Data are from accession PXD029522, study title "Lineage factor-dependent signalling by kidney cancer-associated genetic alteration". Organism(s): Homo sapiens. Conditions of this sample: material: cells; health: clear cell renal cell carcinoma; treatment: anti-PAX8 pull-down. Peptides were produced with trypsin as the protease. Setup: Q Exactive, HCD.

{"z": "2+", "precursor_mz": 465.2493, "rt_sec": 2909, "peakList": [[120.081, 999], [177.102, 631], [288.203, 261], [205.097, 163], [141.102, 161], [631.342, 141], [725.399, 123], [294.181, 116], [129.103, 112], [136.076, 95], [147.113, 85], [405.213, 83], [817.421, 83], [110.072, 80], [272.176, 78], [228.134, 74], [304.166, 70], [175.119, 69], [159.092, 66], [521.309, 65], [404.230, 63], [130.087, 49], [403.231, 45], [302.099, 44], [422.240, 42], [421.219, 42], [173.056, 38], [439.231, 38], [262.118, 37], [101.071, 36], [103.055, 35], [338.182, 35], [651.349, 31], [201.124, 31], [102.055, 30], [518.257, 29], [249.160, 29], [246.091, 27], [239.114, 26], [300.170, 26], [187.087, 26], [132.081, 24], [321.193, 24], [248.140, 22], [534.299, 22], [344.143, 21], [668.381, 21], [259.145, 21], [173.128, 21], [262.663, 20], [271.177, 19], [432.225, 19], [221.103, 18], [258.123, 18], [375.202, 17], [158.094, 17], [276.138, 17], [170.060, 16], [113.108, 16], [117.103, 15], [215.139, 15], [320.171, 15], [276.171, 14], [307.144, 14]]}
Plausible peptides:
  GFGFVQFK | 99%
Mods: none; Formula: C47H64N10O10; Theoretical neutral mass: 928.4807 Da; Precursor mass error: +3.6 ppm; Matched intensity: 61%; From protein: RNA-binding protein 28 (RBM28, Q9NW13); Residues: 155-162; Precursor neutral mass: 928.484 Da; Order not fixed by the main ion series: G1-F2
Peak labels: {"imm(Q)": 101.071, "imm(F)": 120.081, "y1-H2O": 129.103, "y1-NH3": 130.087, "y1": 147.113, "a2": 177.102, "b2-H2O": 187.087, "b2": 205.097, "internal-VQ": 228.134, "b3": 262.118, "y2-H2O": 276.171, "y2": 294.181, "internal-GFV": 304.166, "internal-FVQ": 375.202, "y3-H2O": 404.230, "y3-NH3": 405.213, "y3": 422.240, "internal-GFVQ": 432.225, "y4": 521.309, "y5-NH3": 651.349, "y5": 668.381, "y6": 725.399}